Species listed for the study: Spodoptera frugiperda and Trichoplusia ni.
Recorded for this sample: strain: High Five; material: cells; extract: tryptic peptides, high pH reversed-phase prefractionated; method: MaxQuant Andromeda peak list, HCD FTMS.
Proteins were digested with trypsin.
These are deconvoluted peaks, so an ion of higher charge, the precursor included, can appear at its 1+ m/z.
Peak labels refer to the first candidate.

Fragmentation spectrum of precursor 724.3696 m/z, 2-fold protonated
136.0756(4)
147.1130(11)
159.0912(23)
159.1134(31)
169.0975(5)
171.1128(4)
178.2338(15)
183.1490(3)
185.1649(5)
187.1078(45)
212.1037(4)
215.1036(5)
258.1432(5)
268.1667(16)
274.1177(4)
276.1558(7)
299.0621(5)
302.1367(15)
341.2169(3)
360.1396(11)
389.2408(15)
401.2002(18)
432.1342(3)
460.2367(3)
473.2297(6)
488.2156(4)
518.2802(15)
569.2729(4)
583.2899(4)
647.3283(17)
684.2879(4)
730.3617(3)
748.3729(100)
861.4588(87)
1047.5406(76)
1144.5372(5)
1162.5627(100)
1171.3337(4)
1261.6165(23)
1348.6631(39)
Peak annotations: y1 at 147.11 | immonium W at 159.09 | a2 at 159.11 | b2-H2O at 169.10 | b2 at 187.11 | internal VD at 215.10 | y2-H2O at 258.14 | b3-H2O at 268.17 | y2 at 276.16 | internal SVD at 302.14 | internal TEE at 360.14 | y3 at 389.24 | b4 at 401.20 | internal SVDW at 488.22 | y4 at 518.28 | b5-H2O at 569.27 | y5 at 647.33 | y6-H2O at 730.36 | y6 at 748.37 | y7 at 861.46 | y8 at 1047.54 | y9 at 1162.56 | y10 at 1261.62 | y11 at 1348.66
Interpretation: VSVDWLTEELEK (99%)
PTMs: none | Elemental formula: C65H102N14O23 | Precursor error: +0.3 ppm | Backbone bonds with an ion: 11 of 11 | From protein: Probable elongation factor 1-delta isoform X1 (LOC113496314, A0A7E5VSF0) | Protein's organism: Trichoplusia ni | Observed mass: 1446.725 Da | Stretches of unproven order: none